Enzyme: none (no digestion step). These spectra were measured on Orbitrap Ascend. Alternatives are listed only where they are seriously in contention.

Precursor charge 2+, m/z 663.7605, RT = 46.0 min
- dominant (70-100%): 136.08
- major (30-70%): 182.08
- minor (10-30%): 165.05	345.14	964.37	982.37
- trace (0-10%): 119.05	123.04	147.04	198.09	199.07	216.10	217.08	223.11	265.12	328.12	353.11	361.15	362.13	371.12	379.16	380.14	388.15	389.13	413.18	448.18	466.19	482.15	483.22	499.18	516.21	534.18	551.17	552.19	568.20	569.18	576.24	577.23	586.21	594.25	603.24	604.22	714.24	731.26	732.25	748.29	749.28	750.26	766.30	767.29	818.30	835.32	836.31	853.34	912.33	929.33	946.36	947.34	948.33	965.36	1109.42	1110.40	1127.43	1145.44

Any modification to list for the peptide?
The answer is no.

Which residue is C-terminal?
That is tyrosine (Y).

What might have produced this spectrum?
1. YSQSQGDSEYY (prob. 0.99)

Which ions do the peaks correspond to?
136.08  imm Y
182.08  y1
345.14  y2
982.37  b9
964.37  b9-18
965.36  b9-17
1145.44  b10
766.30  b7
199.07  int. SE-18
216.10  int. SQ
749.28  b7-17
361.15  b3-18
594.25  b5
1127.43  b10-18
217.08  int. SE
835.32  b8-18
466.19  b4
853.34  b8
388.15  int. SQGD
380.14  int. SEY
448.18  b4-18
379.16  b3
576.24  b5-18
836.31  b8-17
748.29  b7-18
389.13  int. GDSE
198.09  int. SQ-18
223.11  a2
577.23  b5-17
362.13  b3-17